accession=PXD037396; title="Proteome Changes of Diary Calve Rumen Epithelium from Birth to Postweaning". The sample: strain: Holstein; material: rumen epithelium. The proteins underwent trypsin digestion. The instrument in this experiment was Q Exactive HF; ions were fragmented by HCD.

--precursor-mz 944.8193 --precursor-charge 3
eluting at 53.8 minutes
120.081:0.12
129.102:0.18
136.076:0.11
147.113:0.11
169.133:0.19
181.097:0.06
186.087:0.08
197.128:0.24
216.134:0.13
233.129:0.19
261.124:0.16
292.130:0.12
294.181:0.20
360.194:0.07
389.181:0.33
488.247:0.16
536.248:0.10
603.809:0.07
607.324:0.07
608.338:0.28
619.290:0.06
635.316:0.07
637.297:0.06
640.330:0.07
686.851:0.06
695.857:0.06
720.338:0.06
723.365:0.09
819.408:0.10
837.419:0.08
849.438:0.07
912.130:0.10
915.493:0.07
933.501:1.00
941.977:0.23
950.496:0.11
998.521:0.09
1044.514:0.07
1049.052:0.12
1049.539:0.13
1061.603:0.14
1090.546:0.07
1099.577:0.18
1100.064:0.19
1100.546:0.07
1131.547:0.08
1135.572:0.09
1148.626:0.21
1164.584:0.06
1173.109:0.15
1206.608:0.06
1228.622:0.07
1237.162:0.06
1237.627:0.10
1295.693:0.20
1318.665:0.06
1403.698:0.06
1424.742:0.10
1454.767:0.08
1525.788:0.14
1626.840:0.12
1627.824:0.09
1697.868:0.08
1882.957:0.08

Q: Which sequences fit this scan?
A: VPYQFTTLGQATTEFSKPLDGSGLFK (confidence 99%)

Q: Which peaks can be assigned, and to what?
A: 120.081 [imm F], 129.102 [y1-H2O], 136.076 [imm Y], 147.113 [y1], 169.133 [a2], 186.087 [int(GQ)], 197.128 [b2], 216.134 [int(SK)], 233.129 [int(PY-CO)], 261.124 [int(PY)], 292.130 [int(YQ)], 294.181 [y2], 360.194 [b3], 389.181 [int(PYQ)], 488.247 [b4], 536.248 [int(PYQF)], 607.324 [a5], 608.338 [y6], 635.316 [b5], 637.297 [int(PYQFT)], 723.365 [y7], 819.408 [b7-H2O], 837.419 [b7], 849.438 [y16²⁺], 915.493 [y9-H2O], 933.501 [y9], 941.977 [y18²⁺], 950.496 [b8], 998.521 [y19²⁺], 1049.052 [y20²⁺], 1061.603 [y10], 1099.577 [y21²⁺], 1135.572 [b10], 1148.626 [y11], 1164.584 [y22-NH3²⁺], 1173.109 [y22²⁺], 1206.608 [b11], 1228.622 [y23-NH3²⁺], 1295.693 [y12], 1318.665 [y24²⁺], 1424.742 [y13], 1525.788 [y14], 1626.840 [y15], 1697.868 [y16], 1882.957 [y18]

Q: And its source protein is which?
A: Tripartite motif-containing protein 29 (TRIM29, A0A3Q1MGC2), residues 543 to 568.

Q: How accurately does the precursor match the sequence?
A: With a calculated m/z of 944.8200, the error comes to -0.7 ppm.

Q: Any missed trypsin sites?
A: Count: 0.